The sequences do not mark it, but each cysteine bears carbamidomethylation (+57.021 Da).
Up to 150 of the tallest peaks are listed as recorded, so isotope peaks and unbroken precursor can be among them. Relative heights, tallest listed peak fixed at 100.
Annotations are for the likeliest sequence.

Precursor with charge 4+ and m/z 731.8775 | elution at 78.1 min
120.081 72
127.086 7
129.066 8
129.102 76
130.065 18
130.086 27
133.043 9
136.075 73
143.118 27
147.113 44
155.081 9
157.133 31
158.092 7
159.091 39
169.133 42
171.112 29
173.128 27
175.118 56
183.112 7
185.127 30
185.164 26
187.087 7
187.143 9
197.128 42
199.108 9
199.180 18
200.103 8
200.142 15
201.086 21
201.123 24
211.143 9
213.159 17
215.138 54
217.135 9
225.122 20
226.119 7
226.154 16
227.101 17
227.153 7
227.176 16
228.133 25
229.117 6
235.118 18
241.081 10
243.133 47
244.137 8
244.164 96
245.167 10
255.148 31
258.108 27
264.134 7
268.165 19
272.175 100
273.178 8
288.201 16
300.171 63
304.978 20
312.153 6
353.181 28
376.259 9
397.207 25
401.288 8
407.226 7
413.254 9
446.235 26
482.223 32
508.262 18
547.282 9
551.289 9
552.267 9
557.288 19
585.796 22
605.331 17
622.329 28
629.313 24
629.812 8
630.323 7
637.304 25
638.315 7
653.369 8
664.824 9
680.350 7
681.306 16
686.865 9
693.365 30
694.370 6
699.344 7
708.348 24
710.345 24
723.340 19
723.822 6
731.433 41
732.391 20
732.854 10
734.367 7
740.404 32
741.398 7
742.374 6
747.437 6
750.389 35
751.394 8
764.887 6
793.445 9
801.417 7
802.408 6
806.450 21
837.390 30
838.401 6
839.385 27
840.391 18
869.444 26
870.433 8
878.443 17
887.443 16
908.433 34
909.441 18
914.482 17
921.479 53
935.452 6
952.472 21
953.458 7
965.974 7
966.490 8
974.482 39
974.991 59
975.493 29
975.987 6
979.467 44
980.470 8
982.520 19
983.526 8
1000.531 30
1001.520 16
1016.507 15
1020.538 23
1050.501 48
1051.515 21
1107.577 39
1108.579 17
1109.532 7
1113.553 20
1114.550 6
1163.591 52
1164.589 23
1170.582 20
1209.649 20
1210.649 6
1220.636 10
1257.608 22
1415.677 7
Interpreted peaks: {"175.118": "y1 +R", "288.201": "y2 +L", "401.288": "y3 +L", "653.369": "y5 +HD", "740.404": "y6 +S", "869.444": "y7 +E", "1016.507": "y8 +F", "1113.553": "y9 +P", "1170.582": "y10 +G", "585.796": "y10++", "1257.608": "y11 +S", "629.313": "y11++", "664.824": "y12++ +A", "1415.677": "y13 +S", "708.348": "y13++", "764.887": "y14++ +L", "171.112": "b2 +GL", "228.133": "b3 +G", "557.288": "b6 +SEL", "887.443": "b9 +KDS", "1000.531": "b10 +I", "158.092": "y1-NH3", "699.344": "y13-H2O++", "982.520": "b10-H2O", "143.118": "a2", "200.142": "a3", "268.165": "internal PVA", "397.207": "internal PVAE", "120.081": "immonium F", "629.812": "y11++ iso1", "983.526": "b10-H2O iso1", "1114.550": "y9 iso1"}
Candidate sequences:
1) GLGSELKDSIPVAELSASGPFESHDLLR [0.99]
Mods: none
Error: -4.0 ppm
Explained intensity: 20%
Bond coverage: 18 of 27
Organism: Mus musculus

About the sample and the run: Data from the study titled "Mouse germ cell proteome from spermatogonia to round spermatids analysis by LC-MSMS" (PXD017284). The material is from Mus musculus. Sample details: material: male germ cells; fraction: fraction 3. The proteins had been digested by trypsin. Note that the data were acquired on Q Exactive HF with HCD fragmentation.